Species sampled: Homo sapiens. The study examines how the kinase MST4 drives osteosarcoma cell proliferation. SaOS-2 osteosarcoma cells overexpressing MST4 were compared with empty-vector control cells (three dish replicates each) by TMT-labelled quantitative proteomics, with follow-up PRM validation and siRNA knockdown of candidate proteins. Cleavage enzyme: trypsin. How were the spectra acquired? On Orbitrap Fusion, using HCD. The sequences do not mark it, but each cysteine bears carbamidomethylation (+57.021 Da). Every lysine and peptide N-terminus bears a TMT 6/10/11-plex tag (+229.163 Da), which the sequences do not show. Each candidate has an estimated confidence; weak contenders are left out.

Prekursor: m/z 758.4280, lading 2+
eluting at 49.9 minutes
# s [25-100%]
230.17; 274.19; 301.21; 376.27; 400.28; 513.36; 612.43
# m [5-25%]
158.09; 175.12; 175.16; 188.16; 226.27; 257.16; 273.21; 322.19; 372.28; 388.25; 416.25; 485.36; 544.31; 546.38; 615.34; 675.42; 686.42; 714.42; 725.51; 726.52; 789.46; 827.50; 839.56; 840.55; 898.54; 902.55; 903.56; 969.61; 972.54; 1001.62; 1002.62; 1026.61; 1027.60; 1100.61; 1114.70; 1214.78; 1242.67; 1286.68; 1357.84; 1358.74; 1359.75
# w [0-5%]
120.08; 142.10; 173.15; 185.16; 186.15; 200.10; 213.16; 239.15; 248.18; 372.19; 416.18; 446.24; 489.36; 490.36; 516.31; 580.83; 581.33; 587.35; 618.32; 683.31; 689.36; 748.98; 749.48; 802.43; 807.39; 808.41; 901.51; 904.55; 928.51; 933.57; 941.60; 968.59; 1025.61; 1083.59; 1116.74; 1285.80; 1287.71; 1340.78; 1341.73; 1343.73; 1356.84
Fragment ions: y_1 +R at 175.12; y_2 +V at 274.19; y_5 +QTD at 618.32; y_6 +A at 689.36; y_7 +L at 802.43; y_8 +V at 901.51; y_9 +A at 972.54; y_10 +Q at 1100.61; b_1 +W at 416.25; b_2 +Q at 544.31; b_3 +A at 615.34; b_4 +V at 714.42; b_5 +L at 827.50; b_6 +A at 898.54; b_9 +QTD at 1242.67; b_10 +V at 1341.73; y_1-NH3 at 158.09; y_2-NH3 at 257.16; y_3-NH3 at 372.19; y_10-NH3 at 1083.59; a_1 at 388.25; a_2 at 516.31; a_3 at 587.35; a_4 at 686.42; tag ion at 230.17
Assignment: WQAVLAQTDVR
ID confidence: firm
Modifications: only the fixed ones | Molecular formula: C65[13C]4H111N18[15N]O19 | Precursor mass error: +0.4 ppm | Bond coverage: 8 of 10 | Species: Homo sapiens | Residues the ladder does not order: Q7-D9